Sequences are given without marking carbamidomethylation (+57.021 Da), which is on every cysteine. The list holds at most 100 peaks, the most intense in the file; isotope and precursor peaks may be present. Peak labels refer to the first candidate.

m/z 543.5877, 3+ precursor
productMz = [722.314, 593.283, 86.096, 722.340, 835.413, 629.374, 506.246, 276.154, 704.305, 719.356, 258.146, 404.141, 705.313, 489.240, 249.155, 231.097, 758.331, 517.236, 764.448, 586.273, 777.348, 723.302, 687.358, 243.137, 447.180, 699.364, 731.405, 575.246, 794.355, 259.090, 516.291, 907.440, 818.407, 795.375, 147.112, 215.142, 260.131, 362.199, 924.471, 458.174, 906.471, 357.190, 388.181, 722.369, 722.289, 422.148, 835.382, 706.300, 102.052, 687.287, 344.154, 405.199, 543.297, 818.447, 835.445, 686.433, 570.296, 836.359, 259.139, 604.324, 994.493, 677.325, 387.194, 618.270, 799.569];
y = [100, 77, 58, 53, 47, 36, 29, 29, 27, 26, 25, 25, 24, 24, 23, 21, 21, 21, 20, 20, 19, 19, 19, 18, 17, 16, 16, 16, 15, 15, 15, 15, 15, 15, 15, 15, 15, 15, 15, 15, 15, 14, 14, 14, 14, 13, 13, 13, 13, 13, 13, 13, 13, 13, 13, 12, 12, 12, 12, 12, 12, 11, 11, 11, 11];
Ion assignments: y1 147.11; y2 276.15; y3 405.20; y4 506.25; y5 593.28; y6 722.31; y7 835.41; b2 259.09; b3 422.15; b7 794.36; b8 907.44; y2-18 258.15; y3-18 387.19; y6-18 704.31; y12-17^2 677.33; b3-18 404.14; b4-18 517.24; b5-18 618.27; a2 231.10; imm L/I 86.10; y6-18 isotope 705.31
ID: EEYITSALESTEEK, probability 99%
Formula: C69H109N15O30; Precursor error: -3.2 ppm; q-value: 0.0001; Protein's organism: Homo sapiens; Residues whose order the peaks leave open: I4-A7

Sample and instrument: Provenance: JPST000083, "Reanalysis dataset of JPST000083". Organism: Homo sapiens. Sample details: strain: 414C2 induced pluripotent stem cell line; material: cells. Proteolytic enzyme: trypsin. Measured on TripleTOF 5600.